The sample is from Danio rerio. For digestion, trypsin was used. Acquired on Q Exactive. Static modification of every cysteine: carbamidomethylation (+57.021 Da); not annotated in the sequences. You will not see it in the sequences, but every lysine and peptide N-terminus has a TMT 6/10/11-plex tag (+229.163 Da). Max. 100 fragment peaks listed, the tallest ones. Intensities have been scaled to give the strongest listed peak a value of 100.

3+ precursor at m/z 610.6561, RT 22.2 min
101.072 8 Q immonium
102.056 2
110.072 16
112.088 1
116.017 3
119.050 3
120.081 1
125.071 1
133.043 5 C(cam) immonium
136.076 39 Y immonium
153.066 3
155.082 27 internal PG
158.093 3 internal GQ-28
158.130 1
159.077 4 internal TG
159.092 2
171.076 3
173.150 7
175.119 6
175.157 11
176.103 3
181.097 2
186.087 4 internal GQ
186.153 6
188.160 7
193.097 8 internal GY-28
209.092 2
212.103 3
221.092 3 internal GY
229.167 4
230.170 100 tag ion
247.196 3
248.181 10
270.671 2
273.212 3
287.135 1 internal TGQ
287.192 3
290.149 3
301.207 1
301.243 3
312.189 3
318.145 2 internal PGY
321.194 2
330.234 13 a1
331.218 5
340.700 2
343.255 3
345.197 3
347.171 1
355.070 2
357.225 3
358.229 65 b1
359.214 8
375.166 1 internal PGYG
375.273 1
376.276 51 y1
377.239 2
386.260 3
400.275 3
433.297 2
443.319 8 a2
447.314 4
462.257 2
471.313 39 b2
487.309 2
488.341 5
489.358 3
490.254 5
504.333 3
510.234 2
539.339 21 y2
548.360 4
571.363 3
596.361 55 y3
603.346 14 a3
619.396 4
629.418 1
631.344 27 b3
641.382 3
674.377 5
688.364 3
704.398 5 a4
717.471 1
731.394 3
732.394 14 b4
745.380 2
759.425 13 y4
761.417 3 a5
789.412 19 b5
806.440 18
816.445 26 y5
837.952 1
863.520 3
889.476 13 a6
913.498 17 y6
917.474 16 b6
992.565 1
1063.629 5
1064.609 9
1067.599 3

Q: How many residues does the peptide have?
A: The peptide is 12 residues long.

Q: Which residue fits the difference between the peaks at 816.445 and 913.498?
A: Here the gap is 97.053, a match for proline (P) with its residue mass of 97.053.

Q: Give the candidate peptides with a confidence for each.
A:
1) QLCTGQPGYGYK | 0.99

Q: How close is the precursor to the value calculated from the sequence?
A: Expected m/z 610.6589; deviation -4.5 ppm.

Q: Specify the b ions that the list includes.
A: b1, b2, b3, b4, b5 and b6.